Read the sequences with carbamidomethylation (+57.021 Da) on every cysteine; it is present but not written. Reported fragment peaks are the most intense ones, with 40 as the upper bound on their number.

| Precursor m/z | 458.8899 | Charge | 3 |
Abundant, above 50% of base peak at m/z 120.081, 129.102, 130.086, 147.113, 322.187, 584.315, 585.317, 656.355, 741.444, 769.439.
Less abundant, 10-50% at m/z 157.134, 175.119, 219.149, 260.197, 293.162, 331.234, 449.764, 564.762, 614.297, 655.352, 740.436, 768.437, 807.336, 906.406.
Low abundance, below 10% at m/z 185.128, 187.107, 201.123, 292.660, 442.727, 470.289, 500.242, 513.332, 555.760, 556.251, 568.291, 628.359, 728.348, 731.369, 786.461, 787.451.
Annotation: imm F 120.081, y1 175.119, a2 219.149, y2 322.187, y7++ 442.727, y8++ 500.242, y9-H2O++ 555.760, y9-NH3++ 556.251, y9++ 564.762, y10++ 614.297, y6 728.348
Peptide: FVEDRPGHDFR (confident, 99%)
Mods: none
Chemical formula: C61H87N19O18
Monoisotopic mass: 1373.6476 Da
Share of listed intensity explained: 26%
Cleavages seen: 7 of 10
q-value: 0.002
Neutral mass: 1373.648 Da
Residues the ladder does not order: P6-D9

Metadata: Experimental condition: organism: Metallosphaera javensis and Candidatus Micrarchaeota ARM-1; material: whole cells; treatment: co-culture with symbiont ARM-1. Proteolysis: trypsin. Acquisition: HCD on Orbitrap Exploris 480.